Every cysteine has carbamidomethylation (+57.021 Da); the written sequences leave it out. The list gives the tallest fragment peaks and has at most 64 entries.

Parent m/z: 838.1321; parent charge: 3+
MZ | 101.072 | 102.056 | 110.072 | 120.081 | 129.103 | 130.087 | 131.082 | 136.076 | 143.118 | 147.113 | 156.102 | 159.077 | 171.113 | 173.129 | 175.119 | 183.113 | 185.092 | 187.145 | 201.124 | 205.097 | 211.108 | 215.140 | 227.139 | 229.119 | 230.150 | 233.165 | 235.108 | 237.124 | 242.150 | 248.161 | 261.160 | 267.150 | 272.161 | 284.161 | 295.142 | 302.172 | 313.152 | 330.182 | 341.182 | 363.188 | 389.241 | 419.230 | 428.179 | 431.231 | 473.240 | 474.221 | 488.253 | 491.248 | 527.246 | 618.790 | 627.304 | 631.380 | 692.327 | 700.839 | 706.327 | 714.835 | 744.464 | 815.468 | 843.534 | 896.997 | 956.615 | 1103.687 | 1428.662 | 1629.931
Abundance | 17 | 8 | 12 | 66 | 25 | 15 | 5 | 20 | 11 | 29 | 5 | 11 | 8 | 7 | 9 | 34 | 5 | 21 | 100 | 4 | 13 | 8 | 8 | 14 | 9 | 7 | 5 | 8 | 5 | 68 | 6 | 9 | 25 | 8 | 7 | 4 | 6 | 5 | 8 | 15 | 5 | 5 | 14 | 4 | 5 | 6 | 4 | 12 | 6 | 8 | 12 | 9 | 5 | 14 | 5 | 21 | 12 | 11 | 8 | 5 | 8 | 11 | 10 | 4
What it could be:
1) SAIFSITYPSQDVFLVIK(+114.04)LEK (confident)
PTMs: a diglycine remnant of ubiquitin on K18
Formula: C118H186N26O34
Precursor error: +4.8 ppm
Explained intensity: 41%
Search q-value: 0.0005
Protein's organism: Homo sapiens
Neutral mass: 2511.374 Da
Order not fixed by the main ion series: S1-A2, S5-T7, P9-V13, L19-E20
What each peak is: 147.113 [y1]; 389.241 [y3]; 631.380 [y4]; 744.464 [y5]; 843.534 [y6]; 956.615 [y7]; 1103.687 [y8]; 1629.931 [y13]; 815.468 [y13^2]; 896.997 [y14^2]; 159.077 [b2]; 272.161 [b3]; 419.230 [b4]; 129.103 [y1-H2O]; 130.087 [y1-NH3]; 488.253 [b5-H2O]; 131.082 [a2]; 284.161 [internal SIT-H2O]; 295.142 [internal PSQ-H2O]; 302.172 [internal SIT]; 313.152 [internal PSQ]; 428.179 [internal PSQD]; 527.246 [internal PSQDV]; 101.072 [Imm-Q]; 102.056 [Imm-E]; 120.081 [Imm-F]; 136.076 [Imm-Y]

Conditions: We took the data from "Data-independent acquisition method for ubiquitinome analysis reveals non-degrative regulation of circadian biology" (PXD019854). Sample organism: Homo sapiens. Sample details: strain: U2OS; material: cells; treatment: MG132 (proteasome inhibitor); dose: 10 µM; time: 4 h; medium: DMEM with 10% fetal bovine serum; extract: diGly (K-ε-GG) antibody enrichment; fraction: pool P2. Enzymatic digestion was performed using trypsin. Spectra from Q Exactive, fragmentation method HCD.